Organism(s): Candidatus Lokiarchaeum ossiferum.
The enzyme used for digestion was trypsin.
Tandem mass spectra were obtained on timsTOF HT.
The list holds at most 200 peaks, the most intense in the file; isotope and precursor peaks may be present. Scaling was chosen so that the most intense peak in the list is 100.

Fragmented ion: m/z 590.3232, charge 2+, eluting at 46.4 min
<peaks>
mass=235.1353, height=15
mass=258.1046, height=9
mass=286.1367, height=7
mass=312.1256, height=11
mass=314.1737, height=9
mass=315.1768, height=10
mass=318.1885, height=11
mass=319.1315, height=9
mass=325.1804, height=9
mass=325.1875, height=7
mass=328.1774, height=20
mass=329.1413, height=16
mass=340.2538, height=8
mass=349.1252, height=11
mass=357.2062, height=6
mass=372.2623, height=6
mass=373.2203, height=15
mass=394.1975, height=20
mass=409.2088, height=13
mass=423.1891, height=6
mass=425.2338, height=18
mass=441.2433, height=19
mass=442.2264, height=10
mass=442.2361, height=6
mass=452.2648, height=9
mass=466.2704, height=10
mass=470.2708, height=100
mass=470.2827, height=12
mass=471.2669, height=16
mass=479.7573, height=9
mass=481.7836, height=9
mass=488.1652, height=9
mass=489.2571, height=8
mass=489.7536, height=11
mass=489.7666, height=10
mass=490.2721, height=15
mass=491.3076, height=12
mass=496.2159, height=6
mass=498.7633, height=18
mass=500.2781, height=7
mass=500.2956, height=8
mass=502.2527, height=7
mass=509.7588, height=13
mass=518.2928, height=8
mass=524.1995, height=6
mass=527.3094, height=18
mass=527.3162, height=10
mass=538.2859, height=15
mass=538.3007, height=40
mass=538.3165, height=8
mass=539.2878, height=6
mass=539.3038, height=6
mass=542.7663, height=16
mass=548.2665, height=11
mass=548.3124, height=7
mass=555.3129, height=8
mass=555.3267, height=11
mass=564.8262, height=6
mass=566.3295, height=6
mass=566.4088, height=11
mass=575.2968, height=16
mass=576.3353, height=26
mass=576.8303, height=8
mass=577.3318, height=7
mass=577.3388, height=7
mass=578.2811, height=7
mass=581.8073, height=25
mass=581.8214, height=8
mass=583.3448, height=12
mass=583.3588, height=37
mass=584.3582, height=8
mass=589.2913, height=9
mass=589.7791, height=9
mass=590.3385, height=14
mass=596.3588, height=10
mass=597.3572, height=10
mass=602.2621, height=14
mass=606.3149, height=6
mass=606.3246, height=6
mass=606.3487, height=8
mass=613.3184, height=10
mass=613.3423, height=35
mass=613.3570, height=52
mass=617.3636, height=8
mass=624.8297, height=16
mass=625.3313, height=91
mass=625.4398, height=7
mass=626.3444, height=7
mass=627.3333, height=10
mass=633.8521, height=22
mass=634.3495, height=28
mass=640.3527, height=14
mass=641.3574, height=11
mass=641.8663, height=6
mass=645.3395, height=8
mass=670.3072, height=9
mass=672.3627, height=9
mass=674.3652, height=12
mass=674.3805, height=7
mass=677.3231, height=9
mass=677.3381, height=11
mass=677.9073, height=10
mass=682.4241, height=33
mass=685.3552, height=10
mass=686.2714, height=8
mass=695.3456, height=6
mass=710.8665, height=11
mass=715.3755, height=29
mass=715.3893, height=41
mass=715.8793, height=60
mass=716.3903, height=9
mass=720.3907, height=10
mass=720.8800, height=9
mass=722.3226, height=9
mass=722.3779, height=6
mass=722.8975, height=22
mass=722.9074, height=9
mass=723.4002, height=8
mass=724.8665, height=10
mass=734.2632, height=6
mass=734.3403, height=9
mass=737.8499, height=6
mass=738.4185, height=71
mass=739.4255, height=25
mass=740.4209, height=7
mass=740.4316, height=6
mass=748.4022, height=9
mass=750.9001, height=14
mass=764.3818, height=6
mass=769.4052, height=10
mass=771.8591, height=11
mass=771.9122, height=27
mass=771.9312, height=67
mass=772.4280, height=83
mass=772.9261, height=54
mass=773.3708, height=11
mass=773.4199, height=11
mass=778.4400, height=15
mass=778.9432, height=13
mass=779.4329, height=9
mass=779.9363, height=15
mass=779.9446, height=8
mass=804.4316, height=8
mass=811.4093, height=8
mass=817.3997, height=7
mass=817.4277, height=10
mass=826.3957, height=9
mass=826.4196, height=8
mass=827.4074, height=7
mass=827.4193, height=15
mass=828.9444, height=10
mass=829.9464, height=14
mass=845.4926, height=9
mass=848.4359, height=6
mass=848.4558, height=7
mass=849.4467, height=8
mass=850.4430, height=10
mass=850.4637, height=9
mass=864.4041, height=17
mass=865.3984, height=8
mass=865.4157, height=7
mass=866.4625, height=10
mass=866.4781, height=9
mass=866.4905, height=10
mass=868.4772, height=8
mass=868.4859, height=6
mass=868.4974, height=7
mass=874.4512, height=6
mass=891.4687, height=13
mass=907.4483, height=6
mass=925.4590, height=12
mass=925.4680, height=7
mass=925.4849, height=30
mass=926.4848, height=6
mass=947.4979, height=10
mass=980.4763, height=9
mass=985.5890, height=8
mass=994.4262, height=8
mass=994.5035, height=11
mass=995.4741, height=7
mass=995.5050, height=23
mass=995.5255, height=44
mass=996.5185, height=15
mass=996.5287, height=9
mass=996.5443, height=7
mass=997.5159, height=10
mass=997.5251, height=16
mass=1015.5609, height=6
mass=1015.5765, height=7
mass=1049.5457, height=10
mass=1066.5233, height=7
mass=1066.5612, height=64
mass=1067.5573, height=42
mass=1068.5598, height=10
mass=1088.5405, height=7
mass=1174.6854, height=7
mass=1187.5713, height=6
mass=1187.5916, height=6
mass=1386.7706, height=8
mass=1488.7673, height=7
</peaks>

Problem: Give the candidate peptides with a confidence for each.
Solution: IAEQISPFFK
Confidence: 0.99

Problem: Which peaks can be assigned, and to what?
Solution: 314.1737 (b3), 425.2338 (y7-17^2), 441.2433 (y3), 442.2264 (b4), 489.2571 (y8-18^2), 489.7536 (y8-17^2), 527.3162 (a5), 538.2859 (b5-17), 538.3007 (y4), 539.2878 (b5-17 iso1), 539.3038 (y4 iso1), 555.3129 (b5), 581.8073 (precursor-17^2), 625.3313 (y5), 722.3779 (b7-17), 738.4185 (y6), 739.4255 (y6 iso1), 740.4316 (y6 iso2), 848.4558 (y7-18), 849.4467 (y7-17), 866.4905 (y7), 995.5255 (y8), 996.5287 (y8 iso1), 1049.5457 (y9-17), 1066.5612 (y9), 1067.5573 (y9 iso1), 1068.5598 (y9 iso2)

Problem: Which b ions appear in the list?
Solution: b3, b4 and b5.